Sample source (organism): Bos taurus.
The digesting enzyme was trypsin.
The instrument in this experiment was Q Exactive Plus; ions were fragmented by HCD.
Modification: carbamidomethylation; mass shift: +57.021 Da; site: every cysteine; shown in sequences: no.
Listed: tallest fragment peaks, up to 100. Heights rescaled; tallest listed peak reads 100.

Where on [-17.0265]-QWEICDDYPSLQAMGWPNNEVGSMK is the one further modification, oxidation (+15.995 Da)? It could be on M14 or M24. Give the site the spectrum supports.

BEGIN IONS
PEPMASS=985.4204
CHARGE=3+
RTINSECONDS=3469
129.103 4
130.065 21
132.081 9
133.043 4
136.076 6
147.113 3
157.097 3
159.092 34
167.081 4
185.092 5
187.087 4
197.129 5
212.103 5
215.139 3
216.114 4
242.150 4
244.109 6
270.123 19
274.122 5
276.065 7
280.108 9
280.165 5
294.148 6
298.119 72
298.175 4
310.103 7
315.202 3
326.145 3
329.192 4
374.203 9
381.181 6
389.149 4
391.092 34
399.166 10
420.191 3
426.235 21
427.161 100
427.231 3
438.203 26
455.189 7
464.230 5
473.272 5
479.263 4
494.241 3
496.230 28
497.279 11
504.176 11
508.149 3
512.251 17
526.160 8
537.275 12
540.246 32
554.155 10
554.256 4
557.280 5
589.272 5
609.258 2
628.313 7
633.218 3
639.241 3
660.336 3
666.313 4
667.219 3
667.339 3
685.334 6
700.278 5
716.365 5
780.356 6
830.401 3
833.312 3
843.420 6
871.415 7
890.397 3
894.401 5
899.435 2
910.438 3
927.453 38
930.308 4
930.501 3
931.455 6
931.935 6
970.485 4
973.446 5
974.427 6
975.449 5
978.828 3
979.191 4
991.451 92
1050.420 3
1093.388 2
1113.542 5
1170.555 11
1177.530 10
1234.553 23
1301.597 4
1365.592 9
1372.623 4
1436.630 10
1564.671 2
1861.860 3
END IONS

Site: M24. Peptide: [-17.0265]-QWEICDDYPSLQAMGWPNNEVGSM[+15.9949]K. M24, not M14, is consistent with y4 at 438.203, y9(2+) at 496.230 and y9 at 991.451.

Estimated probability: 99%
Matched peaks: 147.113 is y1 | 294.148 is y2 | 381.181 is y3 | 438.203 is y4 | 537.275 is y5 | 666.313 is y6 | 780.356 is y7 | 894.401 is y8 | 991.451 is y9 | 496.230 is y9(2+) | 1177.530 is y10 | 589.272 is y10(2+) | 1234.553 is y11 | 1365.592 is y12 | 1436.630 is y13 | 1861.860 is y17 | 298.119 is b2 | 427.161 is b3 | 540.246 is b4 | 700.278 is b5 | 1093.388 is b8 | 129.103 is y1-H2O | 374.203 is y4-CH4SO | 420.191 is y4-H2O | 473.272 is y5-CH4SO | 830.401 is y8-CH4SO | 927.453 is y9-CH4SO | 973.446 is y9-H2O | 974.427 is y9-NH3 | 464.230 is y9-CH4SO(2+) | 1170.555 is y11-CH4SO | 1301.597 is y12-CH4SO | 280.108 is b2-H2O | 270.123 is a2 | 399.166 is a3 | 512.251 is a4 | 157.097 is internal VG | 167.081 is internal PS-H2O | 185.092 is internal PS | 212.103 is internal PN | 216.114 is internal GW-CO | 242.150 is internal LQ | 244.109 is internal GW | 274.122 is internal IC | 276.065 is internal CD | 280.165 is internal PSL-H2O | 298.175 is internal PSL | 326.145 is internal PNN | 389.149 is internal ICD | 391.092 is internal CDD | 426.235 is internal PSLQ | 455.189 is internal PNNE | 504.176 is internal ICDD | 554.155 is internal CDDY | 554.256 is internal PNNEV | 628.313 is internal PSLQAM | 133.043 is immonium C(cam) | 136.076 is immonium Y | 159.092 is immonium W